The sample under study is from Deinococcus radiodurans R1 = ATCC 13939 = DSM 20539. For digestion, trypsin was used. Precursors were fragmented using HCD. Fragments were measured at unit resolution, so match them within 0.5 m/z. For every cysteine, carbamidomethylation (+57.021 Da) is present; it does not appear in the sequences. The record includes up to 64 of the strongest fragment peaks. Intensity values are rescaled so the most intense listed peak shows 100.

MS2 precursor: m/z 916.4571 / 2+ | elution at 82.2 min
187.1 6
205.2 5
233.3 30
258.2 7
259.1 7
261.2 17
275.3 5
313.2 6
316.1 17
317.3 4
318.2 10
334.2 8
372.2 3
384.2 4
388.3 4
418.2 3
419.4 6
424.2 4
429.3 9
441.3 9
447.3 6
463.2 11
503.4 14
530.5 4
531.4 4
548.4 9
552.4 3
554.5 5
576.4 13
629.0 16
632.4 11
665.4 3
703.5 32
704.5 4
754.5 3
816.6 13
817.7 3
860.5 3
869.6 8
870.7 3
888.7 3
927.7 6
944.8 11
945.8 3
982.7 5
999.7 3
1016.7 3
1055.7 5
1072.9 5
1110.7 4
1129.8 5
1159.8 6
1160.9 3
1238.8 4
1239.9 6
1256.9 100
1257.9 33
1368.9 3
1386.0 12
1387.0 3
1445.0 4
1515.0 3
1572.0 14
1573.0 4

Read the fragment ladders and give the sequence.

The precursor ion at m/z 916.4571 carries charge 2+, so its neutral mass is 1830.900 Da.

Reading from the C-terminal end, the y series starts at water plus a proton (19.018):
y2 275.3: +256.3 = possibly K/Q + K/Q
y3 388.3: +113.0 = L/I
y4 503.4: +115.1 = D
y5 632.4: +129.0 = E
y6 703.5: +71.1 = A
y7 816.6: +113.1 = L/I
y8 944.8: +128.2 = K/Q
y9 1072.9: +128.1 = K/Q
y10 1159.8: +86.9 = S
y11 1256.9: +97.1 = P
y12 1386.0: +129.1 = E
y13 1515.0: +129.0 = E
y14 1572.0: +57.0 = G
Delta mass, final y ion to intact peptide (MH+): 259.9 = tentatively E + M, or F + L/I, or L/I + M(+15.99), or P + Y, order unknown

Here is the b series, read from the N-terminus and starting from a proton (1.007):
b2 261.2: +260.2 = tentatively E + M, or F + L/I, or L/I + M(+15.99), or P + Y, order unknown
b3 318.2: +57.0 = G
b4 447.3: +129.1 = E
b5 576.4: +129.1 = E
b ion 888.7: +312.3 = possibly R + R
b ion 1016.7: +128.0 = K/Q
b ion 1129.8: +113.1 = L/I
b ion 1445.0: +315.2 = tentatively E + W, order unknown
How far from the last b ion to MH+ minus water? 368.9 = a stretch that the mass alone does not identify

These steps get as far as (260.2 Da)GEEPS(K/Q)(K/Q)LAEDL(256.3 Da), leaving the gaps open. Mass does not tell L from I, so L stands for either.

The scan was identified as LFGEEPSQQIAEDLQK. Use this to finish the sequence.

LF weighs 260.152, for the gap of 260.2.
QK weighs 256.154, for the gap of 256.3.
Its calculated mass is 1830.900 Da, and the precursor gives 1830.900.

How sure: firm
Labelled peaks: a2 at 233.3 | y2-NH3 at 258.2 | b2 at 261.2 | y2 at 275.3 | b3 at 318.2 | y3 at 388.3 | a4 at 419.4 | b4-H2O at 429.3 | b4 at 447.3 | y4 at 503.4 | a5 at 548.4 | b5 at 576.4 | y11^2 at 629.0 | y5 at 632.4 | y6 at 703.5 | y6 iso1 at 704.5 | y7 at 816.6 | y7 iso1 at 817.7 | b8 at 888.7 | y8-NH3 at 927.7 | y8 at 944.8 | y8 iso1 at 945.8 | b9-NH3 at 999.7 | b9 at 1016.7 | y9-NH3 at 1055.7 | y9 at 1072.9 | b10 at 1129.8 | y10 at 1159.8 | y10 iso1 at 1160.9 | y11-H2O at 1238.8 | y11-NH3 at 1239.9 | y11 at 1256.9 | y11 iso1 at 1257.9 | y12 at 1386.0 | y12 iso1 at 1387.0 | b13 at 1445.0 | y13 at 1515.0 | y14 at 1572.0 | y14 iso1 at 1573.0